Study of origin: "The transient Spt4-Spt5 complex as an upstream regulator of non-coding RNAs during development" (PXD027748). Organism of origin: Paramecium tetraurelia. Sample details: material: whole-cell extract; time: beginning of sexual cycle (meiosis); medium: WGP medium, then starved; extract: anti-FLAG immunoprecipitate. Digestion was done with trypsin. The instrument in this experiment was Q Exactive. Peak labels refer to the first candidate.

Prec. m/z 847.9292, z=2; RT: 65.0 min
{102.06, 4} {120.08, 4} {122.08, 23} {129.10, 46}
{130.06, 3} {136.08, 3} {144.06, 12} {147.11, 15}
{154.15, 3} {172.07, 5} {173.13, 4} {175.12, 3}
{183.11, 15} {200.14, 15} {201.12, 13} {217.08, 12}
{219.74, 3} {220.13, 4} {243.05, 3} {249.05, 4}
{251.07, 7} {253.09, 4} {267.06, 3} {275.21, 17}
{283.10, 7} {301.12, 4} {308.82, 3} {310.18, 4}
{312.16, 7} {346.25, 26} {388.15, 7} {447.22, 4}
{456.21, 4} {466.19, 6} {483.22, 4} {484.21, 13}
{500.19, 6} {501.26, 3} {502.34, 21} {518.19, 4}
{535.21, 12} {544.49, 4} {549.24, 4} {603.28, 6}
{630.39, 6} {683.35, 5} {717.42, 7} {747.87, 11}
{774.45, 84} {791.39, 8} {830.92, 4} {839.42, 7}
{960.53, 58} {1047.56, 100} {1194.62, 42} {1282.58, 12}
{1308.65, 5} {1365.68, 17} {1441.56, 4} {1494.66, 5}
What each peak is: y1 = 147.11 | y2 = 275.21 | y3 = 346.25 | y5 = 502.34 | y6 = 630.39 | y7 = 717.42 | y8 = 774.45 | y9 = 960.53 | y10 = 1047.56 | y11 = 1194.62 | y13 = 1365.68 | y13²⁺ = 683.35 | y14²⁺ = 747.87 | y15²⁺ = 791.39 | b2 = 201.12 | y1-H2O = 129.10 | b2-H2O = 183.11 | b3-H2O = 312.16 | b5-H2O = 483.22 | b5-NH3 = 484.21 | a2 = 173.13 | precursor-NH3²⁺ = 839.42 | internal-GN = 172.07 | internal-AK = 200.14 | internal-SE = 217.08 | internal-EGN-H2O = 283.10 | internal-EGN = 301.12 | internal-SEGN = 388.15 | imm E = 102.06 | imm F = 120.08
Candidate sequences:
- LSEGNFSWGSQGVAKK: confident
Monoisotopic mass: 1693.8424 Da; Mass error: +0.9 ppm; Explained intensity: 78%; Bond coverage: 13 of 15; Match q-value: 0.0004; Measured neutral mass: 1693.844 Da; Order not fixed by the main ion series: G4-N5, G12-V13